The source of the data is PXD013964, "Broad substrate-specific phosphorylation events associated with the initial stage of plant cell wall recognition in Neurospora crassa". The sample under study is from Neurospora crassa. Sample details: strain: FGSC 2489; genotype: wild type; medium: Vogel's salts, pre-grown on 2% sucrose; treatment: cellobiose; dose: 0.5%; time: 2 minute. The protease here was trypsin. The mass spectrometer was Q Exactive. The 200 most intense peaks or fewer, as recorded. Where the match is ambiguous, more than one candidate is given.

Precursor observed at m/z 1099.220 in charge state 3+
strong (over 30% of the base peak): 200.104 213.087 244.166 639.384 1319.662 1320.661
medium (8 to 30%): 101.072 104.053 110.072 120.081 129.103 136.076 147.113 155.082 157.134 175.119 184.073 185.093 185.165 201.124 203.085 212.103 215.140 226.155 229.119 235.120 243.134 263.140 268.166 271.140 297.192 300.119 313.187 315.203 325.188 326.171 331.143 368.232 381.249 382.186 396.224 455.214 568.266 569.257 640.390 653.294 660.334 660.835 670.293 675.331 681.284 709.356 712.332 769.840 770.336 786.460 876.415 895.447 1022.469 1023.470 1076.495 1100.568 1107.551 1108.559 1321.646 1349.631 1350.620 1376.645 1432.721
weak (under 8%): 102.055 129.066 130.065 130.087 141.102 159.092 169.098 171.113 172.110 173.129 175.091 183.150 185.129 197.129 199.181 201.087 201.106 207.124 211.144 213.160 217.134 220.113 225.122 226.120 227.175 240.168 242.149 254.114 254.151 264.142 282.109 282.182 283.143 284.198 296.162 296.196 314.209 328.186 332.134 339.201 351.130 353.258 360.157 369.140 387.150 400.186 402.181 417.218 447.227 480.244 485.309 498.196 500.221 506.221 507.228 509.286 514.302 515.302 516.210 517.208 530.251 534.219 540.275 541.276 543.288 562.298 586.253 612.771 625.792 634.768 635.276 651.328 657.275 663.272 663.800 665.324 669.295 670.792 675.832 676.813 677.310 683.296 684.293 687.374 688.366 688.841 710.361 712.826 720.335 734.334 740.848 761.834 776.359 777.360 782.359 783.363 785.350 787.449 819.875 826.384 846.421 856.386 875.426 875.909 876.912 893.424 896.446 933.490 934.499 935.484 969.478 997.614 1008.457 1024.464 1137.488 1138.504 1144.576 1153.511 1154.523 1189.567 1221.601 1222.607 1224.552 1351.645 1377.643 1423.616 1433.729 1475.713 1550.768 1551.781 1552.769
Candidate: LVDPHFWPDLEMAQALLPDSSFFPGGIAPK
Est. probability: 90%
PTMs: none
Monoisotopic mass: 3294.6424 Da
Share of listed intensity explained: 46%
Species: Neurospora crassa
Marked peaks:
y1 147.113
y2 244.166
y3 315.203
y5 485.309
y7 639.384
y8 786.460
y13 1319.662
y13²⁺ 660.334
b2 213.160
b3 328.186
b5 562.298
b7 895.447
b11²⁺ 675.331
b12²⁺ 740.848
b13²⁺ 776.359
b15²⁺ 875.909
y1-H2O 129.103
y1-NH3 130.087
y2-H2O 226.155
y3-H2O 297.192
y13-H2O²⁺ 651.328
a2 185.165
int PGG 212.103
int GIA 242.149
int AQA 271.140
int PDS-H2O 282.109
int IAP 282.182
int PDS 300.119
int QAL 313.187
int PGGI 325.188
int PDL 326.171
int MAQ 331.143
int GIAP 339.201
int PHF 382.186
int PDSS 387.150
int PGGIA 396.224
int MAQA 402.181
int PDLE 455.214
int PDSSF 534.219
int PHFW 568.266
int PDLEM 586.253
int PHFWP 665.324
int PDSSFF 681.284
Imm-Q 101.072
Imm-E 102.055
Imm-M 104.053
Imm-H 110.072
Imm-F 120.081
Imm-W 159.092
y7 iso1 640.390
y13²⁺ iso1 660.835
b11²⁺ iso1 675.832
b15²⁺ iso1 876.415
b15²⁺ iso2 876.912
b7 iso1 896.446
y13 iso1 1320.661